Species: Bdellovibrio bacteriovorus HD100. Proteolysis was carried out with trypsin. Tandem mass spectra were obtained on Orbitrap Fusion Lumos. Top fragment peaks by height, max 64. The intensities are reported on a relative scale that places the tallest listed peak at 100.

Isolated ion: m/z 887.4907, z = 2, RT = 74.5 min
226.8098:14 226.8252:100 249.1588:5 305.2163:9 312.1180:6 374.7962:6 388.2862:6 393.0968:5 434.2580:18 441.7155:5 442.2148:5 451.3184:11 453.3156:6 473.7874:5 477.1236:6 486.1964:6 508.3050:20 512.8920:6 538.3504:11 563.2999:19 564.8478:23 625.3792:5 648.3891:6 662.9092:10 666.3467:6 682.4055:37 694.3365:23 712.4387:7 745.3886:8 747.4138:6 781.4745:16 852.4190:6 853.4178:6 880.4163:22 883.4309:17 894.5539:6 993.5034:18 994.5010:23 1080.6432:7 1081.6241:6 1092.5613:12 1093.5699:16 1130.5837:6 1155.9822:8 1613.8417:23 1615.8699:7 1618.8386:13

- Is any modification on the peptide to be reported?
  Yes. Mods: a TMTpro tag on the N-terminus and a TMTpro tag on K10.

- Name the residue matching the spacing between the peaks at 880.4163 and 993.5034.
  Between the peaks lies a gap of 113.0871, matching leucine or isoleucine (L/I), for which the residue mass is 113.0841.

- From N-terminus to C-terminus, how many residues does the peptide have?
  10 amino acid residues.

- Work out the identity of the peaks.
  451.3184 [y1], 538.3504 [y2], 625.3792 [y3], 682.4055 [y4], 781.4745 [y5], 894.5539 [y6], 1080.6432 [y7], 434.2580 [b1], 563.2999 [b2], 694.3365 [b3], 880.4163 [b4], 993.5034 [b5], 1092.5613 [b6], 666.3467 [a3], 852.4190 [a4], 305.2163 [cleaved tag], 1093.5699 [b6 M+1]

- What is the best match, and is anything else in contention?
  #1 [+304.2071]-EEMWLVGSSK[+304.2071] [99%]

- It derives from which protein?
  LysR family transcriptional regulator (AZI85_03725, A0A150WKV9), residues 169 to 178 (not unique: other genes encoding it, 2).

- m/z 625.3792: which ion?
  The identity of the m/z 625.3792 peak is y3: the last 3 residues (SSK), charge 1+.